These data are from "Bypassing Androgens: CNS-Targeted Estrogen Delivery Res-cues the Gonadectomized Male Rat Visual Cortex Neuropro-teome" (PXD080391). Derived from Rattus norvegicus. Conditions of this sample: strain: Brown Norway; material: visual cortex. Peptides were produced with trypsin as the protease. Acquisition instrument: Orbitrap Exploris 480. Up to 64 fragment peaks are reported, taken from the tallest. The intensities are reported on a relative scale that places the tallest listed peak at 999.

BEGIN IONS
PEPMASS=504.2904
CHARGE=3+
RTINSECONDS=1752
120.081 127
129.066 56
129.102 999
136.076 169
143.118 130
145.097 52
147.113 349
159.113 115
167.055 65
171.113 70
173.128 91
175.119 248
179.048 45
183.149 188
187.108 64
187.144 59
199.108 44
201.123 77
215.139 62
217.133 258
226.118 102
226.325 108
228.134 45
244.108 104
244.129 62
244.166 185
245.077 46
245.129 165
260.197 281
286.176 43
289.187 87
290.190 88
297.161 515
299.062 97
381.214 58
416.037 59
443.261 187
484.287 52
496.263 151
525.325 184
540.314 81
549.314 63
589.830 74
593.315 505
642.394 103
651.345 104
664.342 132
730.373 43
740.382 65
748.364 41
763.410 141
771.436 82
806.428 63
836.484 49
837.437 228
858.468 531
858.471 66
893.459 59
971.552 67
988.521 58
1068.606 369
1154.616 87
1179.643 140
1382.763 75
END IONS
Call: KSVQPISEERIPK
Match probability: 99%
Modified residues: none
Chemical formula: C66H115N19O21
Precursor error: -1.4 ppm
Matched intensity: 37%
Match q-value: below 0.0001
Order not fixed by the main ion series: S2-Q4, E9-R10
Matched peaks: y1-H2O = 129.10 | y7 = 858.47 | y9 = 1068.61 | y1 = 147.11 | b4 = 443.26 | y2 = 244.17 | y10-NH3 = 1179.64 | y5 = 642.39 | b10 = 1154.62 | y6 = 771.44 | b5 = 540.31 | y12 = 1382.76 | y10-H2O++ = 589.83 | y8 = 971.55 | b2-NH3 = 199.11